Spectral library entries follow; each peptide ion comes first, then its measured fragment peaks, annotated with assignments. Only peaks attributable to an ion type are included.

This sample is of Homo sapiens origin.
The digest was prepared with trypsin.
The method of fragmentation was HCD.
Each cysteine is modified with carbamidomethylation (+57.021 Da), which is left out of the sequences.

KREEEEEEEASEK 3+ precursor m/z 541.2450
102.055(913) immonium E
129.102(543) y_1-H2O
130.086(389) y_1-NH3
147.113(416) y_1
241.081(343) int(EE-H2O)
258.146(199) y_2-H2O
259.093(193) int(EE)
268.175(86) b_2-NH3
276.156(231) y_2
327.665(86) b_5-H2O(2+)
328.158(111) b_5-NH3(2+)
336.665(91) b_5(2+)
363.187(295) y_3
392.682(97) b_6-NH3(2+)
401.191(279) b_6(2+)
434.225(630) y_4
465.714(292) b_7(2+)
521.723(87) b_8-NH3(2+)
530.233(256) b_8(2+)
535.239(489) p-H2O(3+)
535.574(999) p-NH3(3+)
545.253(196) y_5-H2O
563.267(542) y_5
594.754(289) b_9(2+)
654.319(105) b_5-H2O
672.331(318) b_5
674.293(291) y_6-H2O
692.309(599) y_6
738.310(97) b_12(2+)
801.373(343) b_6
803.337(195) y_7-H2O
821.349(439) y_7
930.415(225) b_7
950.385(95) y_8
P(correct): 99%